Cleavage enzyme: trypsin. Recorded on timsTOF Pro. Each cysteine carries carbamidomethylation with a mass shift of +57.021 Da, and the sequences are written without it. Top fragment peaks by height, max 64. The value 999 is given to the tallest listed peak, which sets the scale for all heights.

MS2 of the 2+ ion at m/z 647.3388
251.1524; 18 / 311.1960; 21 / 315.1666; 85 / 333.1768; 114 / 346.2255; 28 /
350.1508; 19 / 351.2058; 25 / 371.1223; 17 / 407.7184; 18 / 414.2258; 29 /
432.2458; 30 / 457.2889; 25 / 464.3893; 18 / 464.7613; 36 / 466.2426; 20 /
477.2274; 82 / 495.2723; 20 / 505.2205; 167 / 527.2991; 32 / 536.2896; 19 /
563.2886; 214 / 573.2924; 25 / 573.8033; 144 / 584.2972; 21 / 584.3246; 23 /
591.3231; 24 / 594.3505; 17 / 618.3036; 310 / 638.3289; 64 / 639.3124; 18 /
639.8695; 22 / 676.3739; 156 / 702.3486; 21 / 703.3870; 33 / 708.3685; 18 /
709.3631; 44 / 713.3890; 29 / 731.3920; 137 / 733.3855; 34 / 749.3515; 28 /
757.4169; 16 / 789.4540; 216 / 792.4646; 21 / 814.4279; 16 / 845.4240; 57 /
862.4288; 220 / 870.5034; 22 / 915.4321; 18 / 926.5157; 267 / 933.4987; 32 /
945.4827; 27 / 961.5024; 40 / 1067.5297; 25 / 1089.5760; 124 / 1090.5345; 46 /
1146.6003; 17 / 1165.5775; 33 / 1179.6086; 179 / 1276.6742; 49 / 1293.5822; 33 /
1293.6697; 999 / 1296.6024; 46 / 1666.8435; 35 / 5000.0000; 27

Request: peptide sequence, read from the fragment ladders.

The precursor m/z of 647.3388 at charge 2+ translates to a neutral mass of 1292.663 Da.

y series from the C-terminal end, starting value H2O + H+ (19.018):
y? 333.1768: +314.1590 = a gap that could be K + W
y? 432.2458: +99.0690 = V
y? 563.2886: +131.0428 = M
y? 676.3739: +113.0853 = L/I
y? 789.4540: +113.0801 = L/I
y? 926.5157: +137.0617 = H
y? 1089.5760: +163.0603 = Y
y? 1146.6003: +57.0243 = G
Delta (MH+ - last y): 147.07 = F

b series, read from the N-terminus, beginning at a proton (1.007):
b? 505.2205: +504.2132 = a gap of unknown composition
b? 618.3036: +113.0831 = L/I
b? 731.3920: +113.0884 = L/I
b? 862.4288: +131.0368 = M
b? 961.5024: +99.0736 = V
b? 1090.5345: +129.0321 = E
From: last b ion; to: whole peptide (MH+ - H2O); difference: 185.13 = a gap that could be G + K

Result: FGYHLLMVE(185.13 Da), incomplete where a mass is shown. Leu and Ile weigh the same, so both are written L.

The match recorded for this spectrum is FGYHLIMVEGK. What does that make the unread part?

- GK: calculated 185.116, observed 185.13
Total: 1292.659 Da calculated, 1292.663 Da from the precursor.

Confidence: 99%
Ion assignments:
ion	m/z
internal-HL	251.15
y3-H2O	315.17
y3	333.18
b3-H2O	350.15
y4	432.25
a4	477.23
internal-HLIM	495.27
b4	505.22
internal-YHLI	527.30
y9-H2O(2+)	536.29
y5	563.29
y10(2+)	573.80
b5	618.30
prec-H2O(2+)	638.33
y6	676.37
b6	731.39
y7	789.45
b7	862.43
y8	926.52
a8	933.50
b8	961.50
y9	1089.58
b9	1090.53
y10	1146.60
prec	1293.67